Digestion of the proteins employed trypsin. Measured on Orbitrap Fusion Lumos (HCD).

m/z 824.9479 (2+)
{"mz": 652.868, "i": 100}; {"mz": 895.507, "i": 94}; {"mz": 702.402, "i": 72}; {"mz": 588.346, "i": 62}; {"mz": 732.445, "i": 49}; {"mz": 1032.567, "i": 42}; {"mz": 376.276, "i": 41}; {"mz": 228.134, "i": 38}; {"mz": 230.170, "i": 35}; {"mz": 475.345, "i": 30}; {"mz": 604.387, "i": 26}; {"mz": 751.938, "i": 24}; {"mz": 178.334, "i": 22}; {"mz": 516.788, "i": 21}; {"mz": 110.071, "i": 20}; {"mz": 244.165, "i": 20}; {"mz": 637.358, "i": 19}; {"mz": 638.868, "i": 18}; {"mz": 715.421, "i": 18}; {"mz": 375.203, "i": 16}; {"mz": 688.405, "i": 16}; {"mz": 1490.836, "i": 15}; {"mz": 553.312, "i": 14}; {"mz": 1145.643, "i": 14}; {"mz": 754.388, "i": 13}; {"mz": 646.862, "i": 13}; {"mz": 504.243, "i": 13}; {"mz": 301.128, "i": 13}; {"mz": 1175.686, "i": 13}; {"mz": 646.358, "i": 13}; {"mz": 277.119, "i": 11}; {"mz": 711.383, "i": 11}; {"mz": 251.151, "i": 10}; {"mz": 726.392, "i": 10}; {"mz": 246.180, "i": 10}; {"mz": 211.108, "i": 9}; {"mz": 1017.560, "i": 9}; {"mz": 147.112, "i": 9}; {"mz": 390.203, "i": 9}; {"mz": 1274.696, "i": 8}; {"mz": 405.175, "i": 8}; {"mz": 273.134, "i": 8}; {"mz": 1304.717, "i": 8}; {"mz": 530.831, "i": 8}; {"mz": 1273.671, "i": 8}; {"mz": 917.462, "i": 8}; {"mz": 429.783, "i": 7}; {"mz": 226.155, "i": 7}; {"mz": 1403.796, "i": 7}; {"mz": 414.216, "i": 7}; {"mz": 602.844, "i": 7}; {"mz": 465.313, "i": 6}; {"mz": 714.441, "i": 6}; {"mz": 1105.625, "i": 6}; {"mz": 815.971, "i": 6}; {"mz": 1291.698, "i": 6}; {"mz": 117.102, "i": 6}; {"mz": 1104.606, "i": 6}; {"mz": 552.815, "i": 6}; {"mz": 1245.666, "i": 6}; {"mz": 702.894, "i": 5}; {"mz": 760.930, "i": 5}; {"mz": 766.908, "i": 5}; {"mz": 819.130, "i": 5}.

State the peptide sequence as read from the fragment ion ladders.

Precursor m/z = 824.9479, charge = 2+, neutral mass = 1647.881 Da.

The y ions, taken from the C-terminus, build up from water plus a proton (19.018):
y1 376.276: +357.258 = K(+229.16)
y2 475.345: +99.069 = V
y3 604.387: +129.042 = E
y4 732.445: +128.058 = Q
y5 895.507: +163.062 = Y
y6 1032.567: +137.060 = H
y7 1145.643: +113.076 = L/I
y8 1274.696: +129.053 = E
From: last y ion; to: whole peptide (MH+); difference: 374.19 = a gap of unknown composition

Series: b; read from: N-terminus; start: a proton (1.007):
b2 228.134: +227.127 = perhaps A + R, or L/I + N, or Q + V (order unknown)
b3 375.203: +147.069 = F
b4 504.243: +129.040 = E
b6 754.388: +250.145 = perhaps H + L/I (order unknown)

Reading, N- to C-terminus: {227.127}FELHYQEVK(tmt) (unresolved stretches are given as masses). Each L may be isoleucine.

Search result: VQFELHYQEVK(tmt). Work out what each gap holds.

227.127: VQ, 227.127 by calculation
Calculated mass 1647.882 Da; observed 1647.881 Da.

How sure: 99%
Fragment ions: 895.51 y5 | 732.45 y4 | 1032.57 y6 | 376.28 y1 | 228.13 b2 | 230.17 intact tag | 475.35 y2 | 604.39 y3 | 516.79 y6 2+ | 110.07 imm. H | 715.42 y4-NH3 | 375.20 b3 | 1145.64 y7 | 754.39 b6 | 504.24 b4 | 301.13 HY internal | 277.12 FE internal | 711.38 y9 2+ | 251.15 LH internal | 726.39 a6 | 211.11 b2-NH3 | 390.20 FEL internal | 1274.70 y8 | 405.18 QFE internal | 273.13 HY-CO internal | 414.22 LHY internal | 714.44 y4-H2O | 766.91 y10-NH3 2+